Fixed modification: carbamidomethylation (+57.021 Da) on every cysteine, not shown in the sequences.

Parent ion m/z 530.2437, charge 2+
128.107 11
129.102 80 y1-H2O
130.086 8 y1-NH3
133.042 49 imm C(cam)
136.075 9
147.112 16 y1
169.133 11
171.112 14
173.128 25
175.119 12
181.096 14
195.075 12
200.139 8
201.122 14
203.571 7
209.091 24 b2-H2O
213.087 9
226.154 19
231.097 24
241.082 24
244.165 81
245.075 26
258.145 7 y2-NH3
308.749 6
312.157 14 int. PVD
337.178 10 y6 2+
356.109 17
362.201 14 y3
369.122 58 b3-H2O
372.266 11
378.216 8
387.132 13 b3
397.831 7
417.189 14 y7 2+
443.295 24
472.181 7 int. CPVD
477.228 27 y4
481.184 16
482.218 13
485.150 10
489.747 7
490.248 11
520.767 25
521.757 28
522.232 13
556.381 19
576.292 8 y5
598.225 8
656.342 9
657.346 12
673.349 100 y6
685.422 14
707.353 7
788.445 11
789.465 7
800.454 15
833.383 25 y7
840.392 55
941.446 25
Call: EPCPVDSQK
Match probability: 99%
Could also be: none
Chemical formula: C43H70N12O17S
Backbone bonds with an ion: 6 of 8
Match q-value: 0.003
Protein match: BTB domain-containing protein (ivns-1, Q21854)
Organism: Caenorhabditis elegans
Order not fixed by the main ion series: E1-P2, S7-Q8

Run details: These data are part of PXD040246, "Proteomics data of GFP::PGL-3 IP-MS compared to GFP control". This one is from Caenorhabditis elegans. The sample: material: embryos; treatment: heat stress (26 °C); extract: GFP-Trap immunoprecipitation. Cleavage enzyme: trypsin. Instrument: Orbitrap Exploris 480 (fragmentation by HCD).